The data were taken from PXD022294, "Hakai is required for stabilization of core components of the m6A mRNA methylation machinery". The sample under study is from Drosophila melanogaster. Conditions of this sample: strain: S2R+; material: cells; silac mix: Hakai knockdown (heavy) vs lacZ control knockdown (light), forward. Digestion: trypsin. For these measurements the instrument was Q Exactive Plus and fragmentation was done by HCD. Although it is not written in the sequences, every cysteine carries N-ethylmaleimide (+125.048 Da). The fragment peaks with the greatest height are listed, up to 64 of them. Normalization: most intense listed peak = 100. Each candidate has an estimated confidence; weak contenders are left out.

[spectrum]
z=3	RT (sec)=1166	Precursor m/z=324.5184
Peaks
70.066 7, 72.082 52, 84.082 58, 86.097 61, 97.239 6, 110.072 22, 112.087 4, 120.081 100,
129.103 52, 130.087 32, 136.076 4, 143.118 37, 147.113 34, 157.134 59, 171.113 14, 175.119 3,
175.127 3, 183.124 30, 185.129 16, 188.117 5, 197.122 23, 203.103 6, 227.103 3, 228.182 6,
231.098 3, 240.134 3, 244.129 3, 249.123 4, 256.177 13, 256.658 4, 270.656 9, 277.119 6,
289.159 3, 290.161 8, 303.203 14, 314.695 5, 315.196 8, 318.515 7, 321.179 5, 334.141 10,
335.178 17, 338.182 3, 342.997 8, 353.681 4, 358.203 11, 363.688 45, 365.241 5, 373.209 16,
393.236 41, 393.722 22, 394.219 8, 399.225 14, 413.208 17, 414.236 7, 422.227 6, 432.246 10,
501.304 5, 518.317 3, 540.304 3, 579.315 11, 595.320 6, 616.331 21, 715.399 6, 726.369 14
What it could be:
#1 RVHFEGVK 99%
Chemical formula: C44H70N14O11; Calculated monoisotopic mass: 970.5348 Da; Mass error: -1.5 ppm; Share of listed intensity explained: 59%; Bonds covered: 6 of 7; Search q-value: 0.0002; Protein: Complex I assembly factor Egm, mitochondrial (Egm, Q5U117); Species: Drosophila melanogaster
Fragment annotation: 147.11 (y1 +K); 303.20 (y3 +GV); 432.25 (y4 +E); 579.32 (y5 +F); 290.16 (y5++); 256.18 (b2 +RV); 393.24 (b3 +H); 197.12 (b3++); 540.30 (b4 +F); 270.66 (b4++); 335.18 (b5++ +E); 726.37 (b6 +G); 363.69 (b6++); 129.10 (y1-H2O); 130.09 (y1-NH3); 414.24 (y4-H2O); 188.12 (b3-H2O++); 228.18 (a2); 365.24 (a3); 318.52 (precursor-H2O+++); 249.12 (internal FE-CO); 277.12 (internal FE); 334.14 (internal FEG); 72.08 (immonium V); 84.08 (immonium K-NH3); 110.07 (immonium H); 112.09 (immonium R-NH3); 120.08 (immonium F)
Apparently also in the isolation window: AIAVDKPEK, 3+, precursor 324.19. Ions: 185.13 (b2); 373.21 (y3); 501.30 (y4); 616.33 (y5); 715.40 (y6)